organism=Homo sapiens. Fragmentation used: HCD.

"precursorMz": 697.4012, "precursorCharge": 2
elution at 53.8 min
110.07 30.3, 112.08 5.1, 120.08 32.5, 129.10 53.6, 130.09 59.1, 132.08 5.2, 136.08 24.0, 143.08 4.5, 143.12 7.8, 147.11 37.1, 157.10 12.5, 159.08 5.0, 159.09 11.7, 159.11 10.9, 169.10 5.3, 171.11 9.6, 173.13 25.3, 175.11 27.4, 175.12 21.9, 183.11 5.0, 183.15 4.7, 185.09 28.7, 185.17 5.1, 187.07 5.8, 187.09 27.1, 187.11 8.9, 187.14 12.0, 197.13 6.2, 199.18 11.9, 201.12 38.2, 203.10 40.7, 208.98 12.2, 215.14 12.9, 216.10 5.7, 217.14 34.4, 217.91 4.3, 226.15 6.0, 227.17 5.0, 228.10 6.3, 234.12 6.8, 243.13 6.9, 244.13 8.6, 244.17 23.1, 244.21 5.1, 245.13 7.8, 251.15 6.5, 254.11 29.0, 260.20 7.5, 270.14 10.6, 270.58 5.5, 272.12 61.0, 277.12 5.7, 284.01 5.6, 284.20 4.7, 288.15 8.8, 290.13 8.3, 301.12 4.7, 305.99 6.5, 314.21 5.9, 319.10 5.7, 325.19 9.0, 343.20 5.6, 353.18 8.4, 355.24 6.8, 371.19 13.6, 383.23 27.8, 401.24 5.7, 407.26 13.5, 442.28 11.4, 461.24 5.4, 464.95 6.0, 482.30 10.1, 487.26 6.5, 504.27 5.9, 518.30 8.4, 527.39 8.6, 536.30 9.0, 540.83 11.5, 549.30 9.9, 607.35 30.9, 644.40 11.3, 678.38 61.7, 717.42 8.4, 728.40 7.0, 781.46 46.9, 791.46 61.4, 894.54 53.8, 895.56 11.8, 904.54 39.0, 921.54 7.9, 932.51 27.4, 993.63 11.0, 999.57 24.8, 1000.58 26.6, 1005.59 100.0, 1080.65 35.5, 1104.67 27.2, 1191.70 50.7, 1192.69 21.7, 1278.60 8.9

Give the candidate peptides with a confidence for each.
#1 TTSVTLLAAEFLK - 0.99

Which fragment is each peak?
147.11 -> y1; 260.20 -> y2; 407.26 -> y3; 536.30 -> y4; 607.35 -> y5; 678.38 -> y6; 791.46 -> y7; 904.54 -> y8; 1005.59 -> y9; 1104.67 -> y10; 1191.70 -> y11; 203.10 -> b2; 290.13 -> b3; 129.10 -> y1-H2O; 130.09 -> y1-NH3; 518.30 -> y4-H2O; 185.09 -> b2-H2O; 272.12 -> b3-H2O; 371.19 -> b4-H2O; 175.11 -> a2; 143.08 -> internal AA; 159.11 -> internal SV-CO; 169.10 -> internal SV-H2O; 173.13 -> internal VT-CO; 183.11 -> internal VT-H2O; 187.11 -> internal SV; 187.14 -> internal TL-CO; 197.13 -> internal TL-H2O; 199.18 -> internal LL-CO; 201.12 -> internal VT; 215.14 -> internal TL; 227.17 -> internal LL; 270.14 -> internal TSV-H2O; 277.12 -> internal EF; 288.15 -> internal TSV; 314.21 -> internal VTL; 401.24 -> internal SVTL; 461.24 -> internal AEFL; 120.08 -> Imm-F

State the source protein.
T-complex protein 1 subunit eta (CCT7, Q99832), residues 94 to 106.